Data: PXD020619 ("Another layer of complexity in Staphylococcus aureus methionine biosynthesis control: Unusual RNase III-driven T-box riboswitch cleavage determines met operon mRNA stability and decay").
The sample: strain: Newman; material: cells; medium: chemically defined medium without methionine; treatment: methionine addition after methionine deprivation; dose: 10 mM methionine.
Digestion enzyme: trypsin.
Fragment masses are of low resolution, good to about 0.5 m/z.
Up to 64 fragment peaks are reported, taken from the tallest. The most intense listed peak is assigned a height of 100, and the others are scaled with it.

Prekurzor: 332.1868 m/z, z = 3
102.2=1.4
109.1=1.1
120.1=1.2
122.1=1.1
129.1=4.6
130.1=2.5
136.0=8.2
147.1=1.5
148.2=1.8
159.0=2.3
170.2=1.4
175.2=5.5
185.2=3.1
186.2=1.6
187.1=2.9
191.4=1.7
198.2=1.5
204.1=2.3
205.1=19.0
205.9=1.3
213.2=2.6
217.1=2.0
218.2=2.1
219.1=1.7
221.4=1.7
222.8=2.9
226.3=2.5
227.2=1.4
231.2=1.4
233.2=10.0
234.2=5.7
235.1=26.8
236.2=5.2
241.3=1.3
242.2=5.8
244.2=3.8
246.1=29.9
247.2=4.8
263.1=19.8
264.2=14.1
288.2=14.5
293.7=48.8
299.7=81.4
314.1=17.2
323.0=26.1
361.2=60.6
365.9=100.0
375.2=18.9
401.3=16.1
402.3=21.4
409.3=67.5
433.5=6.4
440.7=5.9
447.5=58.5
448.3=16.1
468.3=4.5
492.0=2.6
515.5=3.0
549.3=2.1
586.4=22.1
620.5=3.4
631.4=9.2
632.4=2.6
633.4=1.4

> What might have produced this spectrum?
KLTGWYAR
Confidence: 0.90

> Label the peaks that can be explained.
175.2 → y1
246.1 → y2
409.3 → y3
205.1 → y3(2+)
242.2 → b2
586.4 → b5
293.7 → b5(2+)
375.2 → b6(2+)
136.0 → immonium Y
159.0 → immonium W